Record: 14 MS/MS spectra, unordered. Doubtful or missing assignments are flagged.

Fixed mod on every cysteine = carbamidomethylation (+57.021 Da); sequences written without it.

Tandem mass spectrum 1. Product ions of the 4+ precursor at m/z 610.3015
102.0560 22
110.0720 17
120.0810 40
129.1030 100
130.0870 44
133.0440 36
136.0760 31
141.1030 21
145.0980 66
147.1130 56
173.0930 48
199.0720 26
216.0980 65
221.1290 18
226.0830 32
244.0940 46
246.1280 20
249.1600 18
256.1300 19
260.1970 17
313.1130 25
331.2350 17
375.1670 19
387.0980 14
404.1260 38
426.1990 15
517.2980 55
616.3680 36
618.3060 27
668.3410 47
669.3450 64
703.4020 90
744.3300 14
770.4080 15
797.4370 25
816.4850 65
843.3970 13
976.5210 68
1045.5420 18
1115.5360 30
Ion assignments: 147.1130 -> y1 | 260.1970 -> y2 | 770.4080 -> y8 | 618.3060 -> y13(2+) | 744.3300 -> b7 | 843.3970 -> b8 | 129.1030 -> y1-18 | 130.0870 -> y1-17 | 110.0720 -> immonium H
Top candidate: IWDASGNVIGTSPSGSHGGHTASIK selected as M+2, highly likely, 90%
Molecular formula: C104H162N32O36; Monoisotopic mass: 2435.1829 Da; Species: Neurospora crassa

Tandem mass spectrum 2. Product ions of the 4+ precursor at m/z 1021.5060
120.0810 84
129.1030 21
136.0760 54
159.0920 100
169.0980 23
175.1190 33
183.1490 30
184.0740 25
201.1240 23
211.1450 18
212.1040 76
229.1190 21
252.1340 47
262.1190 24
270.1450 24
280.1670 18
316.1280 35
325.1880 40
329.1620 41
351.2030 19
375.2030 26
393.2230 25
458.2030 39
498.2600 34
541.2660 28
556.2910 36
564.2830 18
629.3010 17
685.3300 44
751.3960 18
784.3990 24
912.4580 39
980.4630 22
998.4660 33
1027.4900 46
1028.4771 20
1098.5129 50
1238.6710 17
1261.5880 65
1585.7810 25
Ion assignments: 175.1190 -> y1 | 393.2230 -> y3 | 556.2910 -> y4 | 685.3300 -> y5 | 784.3990 -> y6 | 912.4580 -> y7 | 1027.4900 -> y8 | 1098.5129 -> y9 | 1261.5880 -> y10 | 1585.7810 -> y13 | 329.1620 -> b3 | 458.2030 -> b4 | 998.4660 -> b9 | 980.4630 -> b9-18 | 169.0980 -> int(PA) | 183.1490 -> int(PI-28) | 201.1240 -> int(TV) | 211.1450 -> int(PI) | 212.1040 -> int(NP) | 229.1190 -> int(VE) | 252.1340 -> int(PAT-18) | 262.1190 -> int(FN) | 270.1450 -> int(PAT) | 316.1280 -> int(WE) | 325.1880 -> int(NPI) | 375.2030 -> int(IFN) | 498.2600 -> int(PATVE) | 541.2660 -> int(PTVEN) | 629.3010 -> int(PATVEM) | 120.0810 -> immonium F | 136.0760 -> immonium Y | 159.0920 -> immonium W
Top candidate: AAWEPTVENPIIFNLPATVEMATPNIYADQVEYFAR selected as M+2, more likely than not, 65%; alternatively AAWEPTVENPIIFN(+0.98)LPATVEMATPNIYADQVEYFAR selected as M+1, less likely, 20%
Either deamidation, or the instrument picked a heavier isotope.
Species: Neurospora crassa

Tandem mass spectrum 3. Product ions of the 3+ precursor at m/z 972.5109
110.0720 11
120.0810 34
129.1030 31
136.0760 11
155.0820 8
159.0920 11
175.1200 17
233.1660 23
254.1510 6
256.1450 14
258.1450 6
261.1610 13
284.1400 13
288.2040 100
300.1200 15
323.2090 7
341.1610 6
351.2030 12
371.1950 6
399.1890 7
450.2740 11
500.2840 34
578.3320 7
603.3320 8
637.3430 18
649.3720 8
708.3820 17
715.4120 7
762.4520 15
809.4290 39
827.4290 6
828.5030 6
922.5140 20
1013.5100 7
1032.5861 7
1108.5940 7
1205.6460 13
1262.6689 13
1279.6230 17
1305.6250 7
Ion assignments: 175.1200 -> y1 | 288.2040 -> y2 | 500.2840 -> y4 | 637.3430 -> y5 | 708.3820 -> y6 | 809.4290 -> y7 | 922.5140 -> y8 | 1108.5940 -> y9 | 1205.6460 -> y10 | 603.3320 -> y10(2+) | 1262.6689 -> y11 | 261.1610 -> b2 | 233.1660 -> a2 | 155.0820 -> int(PG) | 254.1510 -> int(PGV) | 256.1450 -> int(PW-28) | 258.1450 -> int(LSG) | 284.1400 -> int(PW) | 341.1610 -> int(GPW) | 351.2030 -> int(PPGV) | 450.2740 -> int(PPGVV) | 578.3320 -> int(PPGVVQ) | 110.0720 -> immonium H | 120.0810 -> immonium F | 159.0920 -> immonium W
Top candidate: IFPPGVVQALSGEEDLGPWLTAHPDIR selected as M+1, highly likely, 90%
Molecular formula: C134H204N34O39; Monoisotopic mass: 2913.5025 Da; Species: Neurospora crassa

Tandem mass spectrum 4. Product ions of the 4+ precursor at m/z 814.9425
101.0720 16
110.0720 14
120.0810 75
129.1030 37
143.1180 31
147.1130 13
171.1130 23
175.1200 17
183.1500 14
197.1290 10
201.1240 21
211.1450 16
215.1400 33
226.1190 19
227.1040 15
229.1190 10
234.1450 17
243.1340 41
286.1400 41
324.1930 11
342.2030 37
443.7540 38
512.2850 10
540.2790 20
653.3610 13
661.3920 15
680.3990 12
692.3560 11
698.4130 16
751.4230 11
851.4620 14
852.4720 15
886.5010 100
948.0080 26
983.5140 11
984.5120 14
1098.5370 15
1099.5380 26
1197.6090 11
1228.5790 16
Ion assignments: 147.1130 -> y1 | 234.1450 -> y2 | 661.3920 -> y6 | 886.5010 -> y8 | 443.7540 -> y8(2+) | 243.1340 -> b2 | 342.2030 -> b3 | 698.4130 -> b6 | 948.0080 -> b17(2+) | 129.1030 -> y1-18 | 851.4620 -> y15-18(2+) | 324.1930 -> b3-18 | 680.3990 -> b6-18 | 215.1400 -> a2 | 183.1500 -> int(PI-28) | 201.1240 -> int(IS) | 211.1450 -> int(PI) | 226.1190 -> int(PQ) | 540.2790 -> int(PQSNL) | 653.3610 -> int(PQSNLI) | 101.0720 -> immonium Q | 120.0810 -> immonium F
Top candidate: EIVIKDPSSSNLRPIMNFSQLPQSNLISK selected as M+1, highly likely, 85%
Molecular formula: C143H239N39O45S; Monoisotopic mass: 3254.7333 Da; Species: Neurospora crassa

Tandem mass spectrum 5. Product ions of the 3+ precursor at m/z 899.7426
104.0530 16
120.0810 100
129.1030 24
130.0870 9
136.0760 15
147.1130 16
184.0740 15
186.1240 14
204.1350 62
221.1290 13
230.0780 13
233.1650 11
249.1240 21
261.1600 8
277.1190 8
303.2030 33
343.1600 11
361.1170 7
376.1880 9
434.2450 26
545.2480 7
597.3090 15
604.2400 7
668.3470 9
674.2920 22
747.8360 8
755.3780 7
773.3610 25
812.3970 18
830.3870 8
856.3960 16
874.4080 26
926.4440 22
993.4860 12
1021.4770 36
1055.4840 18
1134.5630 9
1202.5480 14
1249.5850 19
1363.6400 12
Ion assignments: 147.1130 -> y1 | 204.1350 -> y2 | 303.2030 -> y3 | 434.2450 -> y4 | 597.3090 -> y5 | 668.3470 -> y6 | 755.3780 -> y7 | 812.3970 -> y8 | 926.4440 -> y9 | 1055.4840 -> y10 | 1202.5480 -> y11 | 545.2480 -> b4 | 674.2920 -> b5 | 773.3610 -> b6 | 874.4080 -> b7 | 1021.4770 -> b8 | 1134.5630 -> b9 | 1249.5850 -> b10 | 1363.6400 -> b11 | 747.8360 -> b12(2+) | 129.1030 -> y1-18 | 130.0870 -> y1-17 | 186.1240 -> y2-18 | 856.3960 -> b7-18 | 993.4860 -> a8 | 221.1290 -> int(TF-28) | 230.0780 -> int(DN) | 233.1650 -> int(FL-28) | 249.1240 -> int(TF) | 261.1600 -> int(FL) | 277.1190 -> int(FE) | 343.1600 -> int(LDN) | 361.1170 -> int(DNM) | 376.1880 -> int(FLD) | 104.0530 -> immonium M | 120.0810 -> immonium F | 136.0760 -> immonium Y
Top candidate: SWRDEVTFLDNMFENGSAYMVGK selected as M+1, almost certain, 99%
Molecular formula: C119H174N30O38S2; Monoisotopic mass: 2695.2047 Da; Species: Neurospora crassa

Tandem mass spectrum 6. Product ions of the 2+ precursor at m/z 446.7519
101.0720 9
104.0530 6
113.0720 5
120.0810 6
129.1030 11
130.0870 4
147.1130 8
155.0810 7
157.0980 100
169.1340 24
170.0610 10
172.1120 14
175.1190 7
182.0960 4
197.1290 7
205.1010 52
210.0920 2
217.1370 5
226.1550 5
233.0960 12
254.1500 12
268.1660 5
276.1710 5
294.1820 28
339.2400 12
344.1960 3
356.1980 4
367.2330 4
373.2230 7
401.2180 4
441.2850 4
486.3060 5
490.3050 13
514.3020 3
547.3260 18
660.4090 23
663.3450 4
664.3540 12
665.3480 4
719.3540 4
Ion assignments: 147.1130 -> y1 | 294.1820 -> y2 | 490.3050 -> y4 | 547.3260 -> y5 | 660.4090 -> y6 | 233.0960 -> b2 | 129.1030 -> y1-18 | 130.0870 -> y1-17 | 276.1710 -> y2-18 | 205.1010 -> a2 | 254.1500 -> int(GPV) | 268.1660 -> int(LGP) | 344.1960 -> int(PVF) | 367.2330 -> int(LGPV) | 401.2180 -> int(GPVF) | 104.0530 -> immonium M | 120.0810 -> immonium F
Top candidate: TMLGPVFK, almost certain, 99%
Molecular formula: C42H69N9O10S; Monoisotopic mass: 891.4888 Da; Species: Neurospora crassa

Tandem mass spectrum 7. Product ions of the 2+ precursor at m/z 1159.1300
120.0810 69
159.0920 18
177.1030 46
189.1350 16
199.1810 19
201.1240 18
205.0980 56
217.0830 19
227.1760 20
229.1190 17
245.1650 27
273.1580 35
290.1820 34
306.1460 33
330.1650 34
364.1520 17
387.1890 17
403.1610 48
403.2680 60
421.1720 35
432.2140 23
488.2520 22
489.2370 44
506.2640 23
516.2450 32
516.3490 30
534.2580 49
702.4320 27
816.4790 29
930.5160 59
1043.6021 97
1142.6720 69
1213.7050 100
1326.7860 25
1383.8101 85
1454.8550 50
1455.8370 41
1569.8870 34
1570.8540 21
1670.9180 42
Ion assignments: 189.1350 -> y1 | 290.1820 -> y2 | 403.2680 -> y3 | 516.3490 -> y4 | 702.4320 -> y5 | 816.4790 -> y6 | 930.5160 -> y7 | 1043.6021 -> y8 | 1142.6720 -> y9 | 1213.7050 -> y10 | 1326.7860 -> y11 | 1383.8101 -> y12 | 1454.8550 -> y13 | 1569.8870 -> y14 | 1670.9180 -> y15 | 205.0980 -> b2 | 306.1460 -> b3 | 421.1720 -> b4 | 534.2580 -> b5 | 273.1580 -> y2-17 | 403.1610 -> b4-18 | 516.2450 -> b5-18 | 177.1030 -> a2 | 506.2640 -> a5 | 199.1810 -> int(LL-28) | 201.1240 -> int(DL-28) | 217.0830 -> int(TD) | 227.1760 -> int(LL) | 229.1190 -> int(DL) | 330.1650 -> int(TDL) | 364.1520 -> int(FTD) | 120.0810 -> immonium F | 159.0920 -> immonium W
Top candidate: GFTDLLTDAGLAVLNNWLLTR(+14.02), highly likely, 90%
Molecular formula: C106H169N27O31; Monoisotopic mass: 2316.2478 Da; Species: Neurospora crassa

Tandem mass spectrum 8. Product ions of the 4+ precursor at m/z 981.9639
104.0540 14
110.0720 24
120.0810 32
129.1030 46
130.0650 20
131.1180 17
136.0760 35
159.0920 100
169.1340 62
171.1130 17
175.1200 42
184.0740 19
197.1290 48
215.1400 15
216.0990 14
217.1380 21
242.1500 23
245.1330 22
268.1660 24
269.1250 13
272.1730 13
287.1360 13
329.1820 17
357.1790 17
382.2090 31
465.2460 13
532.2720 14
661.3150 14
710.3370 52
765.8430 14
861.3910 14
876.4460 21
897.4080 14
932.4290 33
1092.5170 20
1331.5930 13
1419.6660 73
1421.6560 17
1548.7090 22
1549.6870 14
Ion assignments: 175.1200 -> y1 | 532.2720 -> y4 | 661.3150 -> y5 | 876.4460 -> y7 | 1092.5170 -> y9 | 1419.6660 -> y12 | 710.3370 -> y12(2+) | 1548.7090 -> y13 | 242.1500 -> b2 | 357.1790 -> b3 | 861.3910 -> b7 | 932.4290 -> b8 | 765.8430 -> y13-18(2+) | 1331.5930 -> b12-17 | 329.1820 -> a3 | 169.1340 -> int(PV-28) | 171.1130 -> int(VA) | 197.1290 -> int(PV) | 215.1400 -> int(TL) | 216.0990 -> int(NT) | 217.1380 -> int(LM-28) | 245.1330 -> int(LM) | 268.1660 -> int(PVA) | 269.1250 -> int(ANT-18) | 287.1360 -> int(ANT) | 382.2090 -> int(PVAN) | 104.0540 -> immonium M | 110.0720 -> immonium H | 120.0810 -> immonium F | 136.0760 -> immonium Y | 159.0920 -> immonium W
Top candidate: LQDYGFHAPTMSWPVANTLMIEPTESESKEELDR selected as M+3, more likely than not, 70%; alternatively LQDYGFHAPTMSWPVAN(+0.98)TLMIEPTESESKEELDR selected as M+2, less likely, 15%
Either deamidation, or the instrument picked a heavier isotope.
Species: Neurospora crassa

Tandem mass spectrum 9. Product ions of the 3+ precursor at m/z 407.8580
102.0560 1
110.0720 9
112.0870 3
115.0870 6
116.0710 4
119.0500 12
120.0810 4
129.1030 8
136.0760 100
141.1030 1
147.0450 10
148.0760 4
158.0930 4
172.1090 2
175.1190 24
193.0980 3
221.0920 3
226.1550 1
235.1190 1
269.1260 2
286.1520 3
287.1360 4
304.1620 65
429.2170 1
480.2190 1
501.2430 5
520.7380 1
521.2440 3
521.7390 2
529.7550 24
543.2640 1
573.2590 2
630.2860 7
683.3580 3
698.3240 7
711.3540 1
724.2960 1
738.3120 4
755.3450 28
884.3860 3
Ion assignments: 175.1190 -> y1 | 304.1620 -> y2 | 573.2590 -> y5 | 287.1360 -> y5(2+) | 630.2860 -> y6 | 429.2170 -> y8(2+) | 501.2430 -> y10(2+) | 529.7550 -> y11(2+) | 221.0920 -> b2 | 158.0930 -> y1-17 | 286.1520 -> y2-18 | 521.2440 -> y11-17(2+) | 193.0980 -> a2 | 102.0560 -> immonium E | 112.0870 -> immonium R-17 | 136.0760 -> immonium Y
Top candidate: YGGSGR(+14.02)GGPDER, highly likely, 85%
Molecular formula: C49H76N18O19; Monoisotopic mass: 1220.5534 Da; Species: Neurospora crassa

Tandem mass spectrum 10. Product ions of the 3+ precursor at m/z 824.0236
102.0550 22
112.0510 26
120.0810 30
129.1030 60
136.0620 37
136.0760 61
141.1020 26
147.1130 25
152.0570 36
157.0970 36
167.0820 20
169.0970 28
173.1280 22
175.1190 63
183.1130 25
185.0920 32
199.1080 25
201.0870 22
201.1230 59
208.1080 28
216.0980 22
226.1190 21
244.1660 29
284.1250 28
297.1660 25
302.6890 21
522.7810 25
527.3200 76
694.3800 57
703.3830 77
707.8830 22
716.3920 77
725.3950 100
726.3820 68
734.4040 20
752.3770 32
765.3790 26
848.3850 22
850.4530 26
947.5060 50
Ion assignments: 175.1190 -> y1 | 850.4530 -> y8 | 947.5060 -> y9 | 522.7810 -> y10(2+) | 167.0820 -> b2-98 | 848.3850 -> b9-98 | 102.0550 -> immonium E
Top candidate: S(+79.97)PLGSGHETPQSS(+79.97)PPSSVIMTGR selected as M+1, less likely, 25%; alternatively SPLGSGHET(+79.97)PQSS(+79.97)PPSSVIMTGR selected as M+1, less likely, 15%; alternatively S(+79.97)PLGSGHETPQS(+79.97)SPPSSVIMTGR selected as M+1, less likely, 15%; alternatively SPLGSGHET(+79.97)PQS(+79.97)SPPSSVIMTGR selected as M+1, less likely, 10%
The doubt is over which residue is modified.

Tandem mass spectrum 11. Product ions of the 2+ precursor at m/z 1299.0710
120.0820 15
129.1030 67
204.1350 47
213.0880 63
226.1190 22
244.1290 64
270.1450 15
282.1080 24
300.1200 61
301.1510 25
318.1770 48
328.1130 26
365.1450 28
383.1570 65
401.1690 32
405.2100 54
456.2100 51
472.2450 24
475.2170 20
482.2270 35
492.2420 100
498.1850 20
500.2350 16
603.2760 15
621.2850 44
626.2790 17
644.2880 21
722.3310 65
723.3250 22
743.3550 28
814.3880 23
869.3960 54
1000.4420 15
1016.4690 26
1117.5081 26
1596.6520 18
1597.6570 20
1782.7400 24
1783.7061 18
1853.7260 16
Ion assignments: 204.1350 -> y2 | 318.1770 -> y3 | 405.2100 -> y4 | 492.2420 -> y5 | 621.2850 -> y6 | 722.3310 -> y7 | 869.3960 -> y8 | 1016.4690 -> y9 | 1117.5081 -> y10 | 1782.7400 -> y17 | 244.1290 -> b2 | 456.2100 -> b4 | 644.2880 -> b6 | 743.3550 -> b7 | 814.3880 -> b8 | 1000.4420 -> b10 | 129.1030 -> y1-18 | 301.1510 -> y3-17 | 475.2170 -> y5-17 | 603.2760 -> y6-18 | 226.1190 -> b2-18 | 626.2790 -> b6-18 | 213.0880 -> int(DP) | 282.1080 -> int(PDS-18) | 300.1200 -> int(PDS) | 328.1130 -> int(DPD) | 365.1450 -> int(GGSY) | 401.1690 -> int(PDST) | 500.2350 -> int(PDSTV) | 120.0820 -> immonium F
Top candidate: KDPDSTVAGEGGSYDTFFTESSNGK selected as M+1, almost certain, 99%
Molecular formula: C110H162N28O45; Monoisotopic mass: 2595.1249 Da; Species: Neurospora crassa

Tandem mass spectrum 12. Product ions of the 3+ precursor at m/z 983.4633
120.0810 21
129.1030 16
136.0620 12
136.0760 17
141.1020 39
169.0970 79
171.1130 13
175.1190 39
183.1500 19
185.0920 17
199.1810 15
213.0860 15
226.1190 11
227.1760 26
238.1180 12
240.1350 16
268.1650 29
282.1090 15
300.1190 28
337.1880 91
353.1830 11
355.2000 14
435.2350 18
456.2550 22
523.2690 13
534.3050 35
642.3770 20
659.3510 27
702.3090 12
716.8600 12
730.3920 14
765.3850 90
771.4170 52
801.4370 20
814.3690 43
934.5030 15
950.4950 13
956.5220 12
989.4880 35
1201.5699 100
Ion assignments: 175.1190 -> y1 | 456.2550 -> y4 | 771.4170 -> y7 | 989.4880 -> y9 | 1201.5699 -> y11 | 268.1650 -> int(PAV) | 282.1090 -> int(PDS-18) | 300.1190 -> int(PDS) | 353.1830 -> int(APSP) | 355.2000 -> int(PAVS) | 120.0810 -> immonium F
Top candidate: DASSS(+79.97)PSPTATPIPAVSVPDSMPFAPSPR selected as M+2, less likely, 20%; alternatively DASSSPS(+79.97)PTATPIPAVSVPDSMPFAPSPR selected as M+2, less likely, 10%; alternatively DASSSPSPTATPIPAVS(+79.97)VPDSMPFAPSPR selected as M+2, less likely, 10%; alternatively DASSSPSPTAT(+79.97)PIPAVSVPDSMPFAPSPR selected as M+2, less likely, 5%
The doubt is over which residue is modified.

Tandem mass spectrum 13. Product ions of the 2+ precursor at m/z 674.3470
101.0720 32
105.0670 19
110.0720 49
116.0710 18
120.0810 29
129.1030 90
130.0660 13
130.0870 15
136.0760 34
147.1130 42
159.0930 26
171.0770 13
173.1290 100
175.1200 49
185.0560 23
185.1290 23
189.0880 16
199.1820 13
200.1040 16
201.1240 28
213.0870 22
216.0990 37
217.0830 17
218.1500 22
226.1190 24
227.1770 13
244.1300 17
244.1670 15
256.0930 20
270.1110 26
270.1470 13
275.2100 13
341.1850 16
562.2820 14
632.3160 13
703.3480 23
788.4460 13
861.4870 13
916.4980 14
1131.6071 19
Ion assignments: 175.1200 -> y1 | 562.2820 -> y4 | 788.4460 -> y6 | 916.4980 -> y7 | 1131.6071 -> y9 | 216.0990 -> b2 | 101.0720 -> immonium Q
Top candidate: SQSQQLLNLCR selected as M+1, more likely than not, 75%

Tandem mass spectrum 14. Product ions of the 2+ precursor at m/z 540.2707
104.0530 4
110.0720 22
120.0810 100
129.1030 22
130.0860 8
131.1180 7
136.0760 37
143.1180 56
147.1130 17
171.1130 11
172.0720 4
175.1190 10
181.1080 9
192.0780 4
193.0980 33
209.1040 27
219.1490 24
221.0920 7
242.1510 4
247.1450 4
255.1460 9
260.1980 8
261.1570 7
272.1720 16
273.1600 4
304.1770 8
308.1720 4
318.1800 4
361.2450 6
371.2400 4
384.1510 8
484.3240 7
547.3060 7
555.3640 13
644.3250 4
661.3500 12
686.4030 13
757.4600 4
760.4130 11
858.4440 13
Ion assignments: 175.1190 -> y1 | 272.1720 -> y2 | 371.2400 -> y3 | 484.3240 -> y4 | 555.3640 -> y5 | 686.4030 -> y6 | 858.4440 -> y8 | 221.0920 -> b2 | 255.1460 -> y2-17 | 193.0980 -> a2 | 104.0530 -> immonium M | 136.0760 -> immonium Y
Top candidate: GYGDMAIVPR selected as M+1, almost certain, 99%
Molecular formula: C47H75N13O14S; Monoisotopic mass: 1077.5277 Da; Species: Neurospora crassa

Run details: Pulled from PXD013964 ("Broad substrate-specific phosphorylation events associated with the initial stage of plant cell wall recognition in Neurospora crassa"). Biological source: Neurospora crassa. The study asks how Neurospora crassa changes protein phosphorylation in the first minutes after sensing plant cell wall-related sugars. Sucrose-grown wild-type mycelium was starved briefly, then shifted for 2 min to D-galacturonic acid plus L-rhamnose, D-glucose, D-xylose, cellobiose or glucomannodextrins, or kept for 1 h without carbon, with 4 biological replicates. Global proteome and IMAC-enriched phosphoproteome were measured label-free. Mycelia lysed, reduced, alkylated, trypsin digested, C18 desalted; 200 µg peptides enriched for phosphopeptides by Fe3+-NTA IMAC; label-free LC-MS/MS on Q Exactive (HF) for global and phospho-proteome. Digest: trypsin.